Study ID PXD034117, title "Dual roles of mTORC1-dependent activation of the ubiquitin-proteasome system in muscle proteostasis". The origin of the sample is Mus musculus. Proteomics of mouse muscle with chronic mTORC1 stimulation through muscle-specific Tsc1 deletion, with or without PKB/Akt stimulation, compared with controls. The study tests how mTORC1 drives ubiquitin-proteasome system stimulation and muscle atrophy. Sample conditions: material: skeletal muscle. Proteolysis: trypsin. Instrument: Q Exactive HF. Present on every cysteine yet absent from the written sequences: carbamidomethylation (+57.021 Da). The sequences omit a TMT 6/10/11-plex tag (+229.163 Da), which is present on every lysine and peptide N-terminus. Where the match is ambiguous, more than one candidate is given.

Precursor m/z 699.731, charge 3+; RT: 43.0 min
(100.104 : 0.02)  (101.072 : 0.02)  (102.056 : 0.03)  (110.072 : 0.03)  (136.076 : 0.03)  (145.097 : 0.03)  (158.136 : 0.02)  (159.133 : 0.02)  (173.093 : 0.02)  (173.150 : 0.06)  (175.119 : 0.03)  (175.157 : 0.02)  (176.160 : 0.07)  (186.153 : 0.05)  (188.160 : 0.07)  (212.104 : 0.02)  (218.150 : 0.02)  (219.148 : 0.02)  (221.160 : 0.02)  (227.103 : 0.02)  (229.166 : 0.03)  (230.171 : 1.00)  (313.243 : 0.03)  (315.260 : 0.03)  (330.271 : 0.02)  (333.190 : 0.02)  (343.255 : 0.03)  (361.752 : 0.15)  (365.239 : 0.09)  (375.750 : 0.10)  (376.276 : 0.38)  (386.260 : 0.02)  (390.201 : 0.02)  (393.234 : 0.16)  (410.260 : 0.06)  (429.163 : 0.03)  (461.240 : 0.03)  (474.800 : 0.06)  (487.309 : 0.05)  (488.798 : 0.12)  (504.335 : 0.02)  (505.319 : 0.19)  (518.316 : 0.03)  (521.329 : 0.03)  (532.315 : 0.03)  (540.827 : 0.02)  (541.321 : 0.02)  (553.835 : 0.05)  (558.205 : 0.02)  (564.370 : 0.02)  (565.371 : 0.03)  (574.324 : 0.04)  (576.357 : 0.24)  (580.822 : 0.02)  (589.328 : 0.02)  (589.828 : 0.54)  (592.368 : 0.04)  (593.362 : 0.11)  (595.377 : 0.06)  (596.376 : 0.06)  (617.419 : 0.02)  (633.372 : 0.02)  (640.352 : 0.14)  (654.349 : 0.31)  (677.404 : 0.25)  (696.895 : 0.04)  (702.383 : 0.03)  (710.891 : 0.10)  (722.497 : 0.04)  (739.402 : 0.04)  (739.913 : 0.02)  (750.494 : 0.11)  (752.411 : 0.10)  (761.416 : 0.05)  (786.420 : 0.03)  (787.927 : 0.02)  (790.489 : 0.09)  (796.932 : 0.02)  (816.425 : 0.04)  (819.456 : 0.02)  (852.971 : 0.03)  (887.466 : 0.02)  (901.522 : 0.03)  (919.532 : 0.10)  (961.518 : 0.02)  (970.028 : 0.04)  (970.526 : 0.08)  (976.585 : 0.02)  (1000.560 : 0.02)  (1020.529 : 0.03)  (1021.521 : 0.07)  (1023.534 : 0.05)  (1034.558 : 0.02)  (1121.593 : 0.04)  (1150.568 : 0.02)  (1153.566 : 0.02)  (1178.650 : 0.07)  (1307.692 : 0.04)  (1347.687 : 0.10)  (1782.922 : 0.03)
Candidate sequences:
1. YKPESDELTAEK: 0.99
Modifications: only the fixed ones
Elemental formula: C85[13C]12H156N17[15N]3O30
Species: Mus musculus
Order not shown by the fragments: P3-E4
Peak identities: Imm-E = 102.06, Imm-Y = 136.08, int. TA-28 = 145.10, int. TA = 173.09, int. PE = 227.10, tag ion = 230.17, a1 = 365.24, b2^2+ = 375.75, y1 = 376.28, b1 = 393.23, int. PESD = 429.16, y2-18 = 487.31, b4^2+ = 488.80, y2 = 505.32, b5^2+ = 532.32, int. PESDE = 558.21, y3 = 576.36, b6-18^2+ = 580.82, b6^2+ = 589.83, b7^2+ = 654.35, y4 = 677.40, b8-17^2+ = 702.38, b8^2+ = 710.89, a2 = 722.50, b2 = 750.49, b9-18^2+ = 752.41, b9^2+ = 761.42, b10-18^2+ = 787.93, y5 = 790.49, b10^2+ = 796.93, y11^2+ = 852.97, y6-18 = 901.52, y6 = 919.53, b4 = 976.59, y7 = 1034.56, y8 = 1121.59, b6 = 1178.65, b7 = 1307.69, y10 = 1347.69